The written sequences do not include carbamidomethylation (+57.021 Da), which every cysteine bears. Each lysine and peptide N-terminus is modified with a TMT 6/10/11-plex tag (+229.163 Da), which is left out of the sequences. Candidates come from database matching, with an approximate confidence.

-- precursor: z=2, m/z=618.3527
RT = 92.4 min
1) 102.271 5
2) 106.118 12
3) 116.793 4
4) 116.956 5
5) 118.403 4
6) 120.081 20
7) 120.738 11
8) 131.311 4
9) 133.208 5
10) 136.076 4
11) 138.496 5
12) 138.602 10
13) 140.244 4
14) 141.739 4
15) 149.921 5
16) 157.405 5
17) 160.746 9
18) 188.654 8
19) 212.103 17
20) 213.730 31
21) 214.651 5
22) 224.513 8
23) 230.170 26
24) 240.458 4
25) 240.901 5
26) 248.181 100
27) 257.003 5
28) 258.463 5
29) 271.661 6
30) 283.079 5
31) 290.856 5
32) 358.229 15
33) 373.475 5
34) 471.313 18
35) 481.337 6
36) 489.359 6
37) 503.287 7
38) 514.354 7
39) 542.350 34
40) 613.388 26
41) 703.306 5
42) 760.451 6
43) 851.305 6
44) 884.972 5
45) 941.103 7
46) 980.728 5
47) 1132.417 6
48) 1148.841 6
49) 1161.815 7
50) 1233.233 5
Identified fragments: b3 (542.350); intact tag (230.170); b4 (613.388); Imm-F (120.081); b2 (471.313); b1 (358.229); a3 (514.354); b5 (760.451)
Peptide call: QLAAFPNVF
Confidence: probable, 95%
Mods: only the fixed ones; Elemental formula: C57[13C]4H91N12[15N]O14; Error: -0.4 ppm; Explained intensity: 29%; Neutral mass: 1234.691 Da; Specificity: one end was not made by the enzyme; Order not shown by the fragments: P6-F9

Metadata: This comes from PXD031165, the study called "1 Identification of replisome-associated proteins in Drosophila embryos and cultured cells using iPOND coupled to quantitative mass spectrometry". This sample is of Drosophila melanogaster origin. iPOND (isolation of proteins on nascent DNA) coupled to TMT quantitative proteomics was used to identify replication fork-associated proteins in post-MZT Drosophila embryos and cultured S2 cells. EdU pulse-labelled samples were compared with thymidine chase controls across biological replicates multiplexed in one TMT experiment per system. Protease for the digest: trypsin. Method used for fragmentation: HCD.